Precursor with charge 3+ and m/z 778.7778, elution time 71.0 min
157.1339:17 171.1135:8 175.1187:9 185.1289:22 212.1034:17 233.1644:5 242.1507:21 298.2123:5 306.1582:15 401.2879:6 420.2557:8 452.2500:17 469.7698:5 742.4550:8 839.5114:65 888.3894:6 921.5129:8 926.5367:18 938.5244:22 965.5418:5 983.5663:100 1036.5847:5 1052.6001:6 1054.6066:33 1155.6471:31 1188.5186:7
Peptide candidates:
- LGALNLGEVALQTAGSPNQVLIR, very high, 99%
Formula: C102H176N30O32
Precursor mass error: +2.1 ppm
Matched intensity: 90%
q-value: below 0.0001
Protein: Multifunctional fusion protein (secF, Q57CH6)
Residues: 599-621
Observed mass: 2333.312 Da
Fragment matches: {"y9": 983.5663, "y7": 839.5114, "y10": 1054.6066, "y11": 1155.6471, "b10": 938.5244, "int. AL": 185.1289, "b3": 242.1507, "y8": 926.5367, "b5-17": 452.2500, "int. AL-28": 157.1339, "int. PN": 212.1034, "y1": 175.1187, "b10-17": 921.5129, "b2": 171.1135, "y7(2+)": 420.2557, "y6": 742.4550, "y3": 401.2879, "y10-18": 1036.5847, "y9-18": 965.5418}

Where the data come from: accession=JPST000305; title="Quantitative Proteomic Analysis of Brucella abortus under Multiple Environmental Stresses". Material from Brucella abortus was analysed. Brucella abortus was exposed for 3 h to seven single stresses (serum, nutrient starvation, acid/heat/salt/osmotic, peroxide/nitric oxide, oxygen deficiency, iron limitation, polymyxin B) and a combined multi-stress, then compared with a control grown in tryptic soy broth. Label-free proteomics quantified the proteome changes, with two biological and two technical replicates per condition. Sample details: strain: 104-M; material: cells. Digested with trypsin. These spectra were measured on Q Exactive.